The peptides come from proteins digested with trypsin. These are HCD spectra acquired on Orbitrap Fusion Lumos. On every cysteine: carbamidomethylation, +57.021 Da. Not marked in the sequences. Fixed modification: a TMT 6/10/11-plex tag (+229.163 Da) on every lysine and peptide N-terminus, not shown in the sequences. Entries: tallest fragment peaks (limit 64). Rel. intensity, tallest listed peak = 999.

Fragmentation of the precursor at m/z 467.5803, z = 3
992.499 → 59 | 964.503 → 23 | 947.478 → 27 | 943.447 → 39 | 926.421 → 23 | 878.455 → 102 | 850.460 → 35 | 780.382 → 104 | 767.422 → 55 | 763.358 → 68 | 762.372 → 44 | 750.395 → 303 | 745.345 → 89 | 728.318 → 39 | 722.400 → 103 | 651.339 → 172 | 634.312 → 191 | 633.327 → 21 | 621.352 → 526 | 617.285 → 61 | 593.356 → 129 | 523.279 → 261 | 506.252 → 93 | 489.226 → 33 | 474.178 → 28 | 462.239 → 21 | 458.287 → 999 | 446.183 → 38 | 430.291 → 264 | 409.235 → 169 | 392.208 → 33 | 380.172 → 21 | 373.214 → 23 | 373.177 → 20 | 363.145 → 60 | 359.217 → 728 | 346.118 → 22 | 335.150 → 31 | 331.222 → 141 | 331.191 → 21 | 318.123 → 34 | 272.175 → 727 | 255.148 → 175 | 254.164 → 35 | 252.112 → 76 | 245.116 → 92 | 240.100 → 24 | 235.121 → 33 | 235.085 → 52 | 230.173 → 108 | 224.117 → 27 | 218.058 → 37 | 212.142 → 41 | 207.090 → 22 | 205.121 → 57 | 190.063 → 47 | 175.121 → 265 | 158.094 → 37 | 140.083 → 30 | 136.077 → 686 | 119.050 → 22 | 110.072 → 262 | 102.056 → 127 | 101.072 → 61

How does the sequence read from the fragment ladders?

For the precursor at m/z 467.5803 in charge state 3+, the neutral mass is 1399.719 Da.

y series | from C-terminus | start H2O + H+ (19.018):
y1 175.121: +156.103 = R
y2 272.175: +97.054 = P
y3 409.235: +137.060 = H
y4 523.279: +114.044 = N
y5 651.339: +128.060 = Q
y6 780.382: +129.043 = E
y7 943.447: +163.065 = Y
End of the y ladder to MH+: 457.28 = a gap that may be D + L/I, or E + V, after taking off the terminal +229.16 (this step gives no order)

b ions in order from the N-terminus, measured from a proton (1.007):
b1 359.217: +358.210 = E with the terminal +229.16
b2 458.287: +99.070 = V
b3 621.352: +163.065 = Y
b4 750.395: +129.043 = E
b5 878.455: +128.060 = Q
b6 992.499: +114.044 = N
MH+ - H2O - last b ion: 390.22 = an unread stretch

The matching sequence is EVYEQNHPR, which has a calculated mass of 1399.705 Da.

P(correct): 0.99
Labelled peaks: imm. Q = 101.07 | imm. E = 102.06 | imm. H = 110.07 | imm. Y = 136.08 | y1-NH3 = 158.09 | y1 = 175.12 | y3++ = 205.12 | NH-CO internal = 224.12 | tag ion = 230.17 | HP internal = 235.12 | NH internal = 252.11 | y2-H2O = 254.16 | y2-NH3 = 255.15 | y2 = 272.18 | a1 = 331.22 | b1 = 359.22 | QNH internal = 380.17 | y3-NH3 = 392.21 | y3 = 409.24 | a2 = 430.29 | b2 = 458.29 | y4-NH3 = 506.25 | y4 = 523.28 | a3 = 593.36 | b3 = 621.35 | y5-NH3 = 634.31 | y5 = 651.34 | a4 = 722.40 | b4 = 750.40 | y6-H2O = 762.37 | y6-NH3 = 763.36 | y6 = 780.38 | a5 = 850.46 | b5 = 878.46 | y7-NH3 = 926.42 | y7 = 943.45 | a6 = 964.50 | b6 = 992.50